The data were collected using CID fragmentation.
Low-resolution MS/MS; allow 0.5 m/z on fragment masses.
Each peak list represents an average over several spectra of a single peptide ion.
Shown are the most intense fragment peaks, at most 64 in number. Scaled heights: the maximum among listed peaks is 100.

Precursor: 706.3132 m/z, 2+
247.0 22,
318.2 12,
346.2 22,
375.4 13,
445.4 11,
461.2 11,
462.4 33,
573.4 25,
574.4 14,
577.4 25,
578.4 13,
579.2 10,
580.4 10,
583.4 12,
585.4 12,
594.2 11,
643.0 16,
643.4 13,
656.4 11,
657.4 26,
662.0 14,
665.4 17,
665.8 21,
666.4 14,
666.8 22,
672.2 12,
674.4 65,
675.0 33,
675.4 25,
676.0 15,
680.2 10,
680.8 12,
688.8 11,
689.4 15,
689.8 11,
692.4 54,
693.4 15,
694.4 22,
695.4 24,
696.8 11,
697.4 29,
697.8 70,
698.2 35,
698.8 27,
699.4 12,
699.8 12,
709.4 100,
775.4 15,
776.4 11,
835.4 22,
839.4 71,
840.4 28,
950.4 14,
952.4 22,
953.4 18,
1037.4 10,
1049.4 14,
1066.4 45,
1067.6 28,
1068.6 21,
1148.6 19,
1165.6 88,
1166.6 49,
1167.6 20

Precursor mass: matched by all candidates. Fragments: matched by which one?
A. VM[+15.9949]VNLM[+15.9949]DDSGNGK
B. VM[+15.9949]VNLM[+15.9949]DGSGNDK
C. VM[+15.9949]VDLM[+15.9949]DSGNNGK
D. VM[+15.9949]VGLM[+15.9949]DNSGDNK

A, i.e. VM[+15.9949]VNLM[+15.9949]DDSGNGK.

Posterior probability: 99%
Assigned peaks: y3 or a3 (318.2), b3 (346.2), y4 (375.4), y5 (462.4), b5 (573.4), y6 (577.4), y6+i (578.4), y11²⁺ (583.4), y7 (692.4), y7+i (693.4), p-H2O²⁺ (697.8), p-NH3²⁺ (698.2), b7 (835.4), y8 (839.4), y8+i (840.4), b8 (950.4), y9 (952.4), y10 (1066.4), y10+i (1067.6), y11-NH3 (1148.6), y11 (1165.6), y11+i (1166.6)